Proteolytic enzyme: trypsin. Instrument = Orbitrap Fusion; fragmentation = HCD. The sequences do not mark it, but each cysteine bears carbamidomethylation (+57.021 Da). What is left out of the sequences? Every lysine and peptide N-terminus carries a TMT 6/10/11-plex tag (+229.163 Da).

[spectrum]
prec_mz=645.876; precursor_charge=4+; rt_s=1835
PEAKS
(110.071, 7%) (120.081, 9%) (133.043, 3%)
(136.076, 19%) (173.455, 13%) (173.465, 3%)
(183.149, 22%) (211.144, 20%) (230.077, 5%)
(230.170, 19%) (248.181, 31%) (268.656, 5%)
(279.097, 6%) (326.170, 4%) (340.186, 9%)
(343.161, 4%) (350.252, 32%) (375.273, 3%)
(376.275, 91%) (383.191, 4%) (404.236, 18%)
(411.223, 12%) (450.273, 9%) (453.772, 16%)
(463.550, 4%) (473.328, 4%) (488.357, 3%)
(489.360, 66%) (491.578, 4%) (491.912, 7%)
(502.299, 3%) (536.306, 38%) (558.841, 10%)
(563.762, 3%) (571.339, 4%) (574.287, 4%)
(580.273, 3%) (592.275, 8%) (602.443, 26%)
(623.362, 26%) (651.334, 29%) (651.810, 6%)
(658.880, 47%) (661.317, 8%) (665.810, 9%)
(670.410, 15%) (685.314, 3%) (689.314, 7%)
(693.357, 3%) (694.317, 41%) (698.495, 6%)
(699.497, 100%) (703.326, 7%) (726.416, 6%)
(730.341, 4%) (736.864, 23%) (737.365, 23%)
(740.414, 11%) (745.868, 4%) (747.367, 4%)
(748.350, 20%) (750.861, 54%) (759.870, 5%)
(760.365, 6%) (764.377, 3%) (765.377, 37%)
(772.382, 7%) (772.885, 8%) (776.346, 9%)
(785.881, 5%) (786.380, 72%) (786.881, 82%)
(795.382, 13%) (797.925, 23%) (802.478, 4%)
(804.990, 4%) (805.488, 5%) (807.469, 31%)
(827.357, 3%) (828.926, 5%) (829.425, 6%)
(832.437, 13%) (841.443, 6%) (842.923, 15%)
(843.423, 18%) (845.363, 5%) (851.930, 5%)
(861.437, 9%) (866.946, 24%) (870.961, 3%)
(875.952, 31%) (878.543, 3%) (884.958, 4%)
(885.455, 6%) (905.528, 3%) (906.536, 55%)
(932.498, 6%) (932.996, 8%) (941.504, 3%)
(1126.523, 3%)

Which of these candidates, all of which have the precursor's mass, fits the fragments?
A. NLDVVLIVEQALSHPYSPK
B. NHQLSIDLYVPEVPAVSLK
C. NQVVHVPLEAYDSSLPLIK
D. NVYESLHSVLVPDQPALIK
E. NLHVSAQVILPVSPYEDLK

C, NQVVHVPLEAYDSSLPLIK. Matches among the b and y ions: 2 for A, 2 for B, 20 for C, 3 for D and 2 for E.

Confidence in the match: very high, 99%
Peak labels: 376.28 -> y1; 489.36 -> y2; 602.44 -> y3; 699.50 -> y4; 350.25 -> y4^2+; 571.34 -> b3; 670.41 -> b4; 807.47 -> b5; 404.24 -> b5^2+; 906.54 -> b6; 453.77 -> b6^2+; 502.30 -> b7^2+; 558.84 -> b8^2+; 623.36 -> b9^2+; 658.88 -> b10^2+; 740.41 -> b11^2+; 797.93 -> b12^2+; 841.44 -> b13^2+; 884.96 -> b14^2+; 941.50 -> b15^2+; 832.44 -> b13-H2O^2+; 875.95 -> b14-H2O^2+; 932.50 -> b15-H2O^2+; 878.54 -> a6; 183.15 -> int PL-CO; 211.14 -> int PL; 279.10 -> int YD; 340.19 -> int PLE; 411.22 -> int PLEA; 574.29 -> int PLEAY; 689.31 -> int PLEAYD; 110.07 -> imm. H; 136.08 -> imm. Y; 230.17 -> cleaved tag; 885.46 -> b14^2+ iso1; 933.00 -> b15-H2O^2+ iso1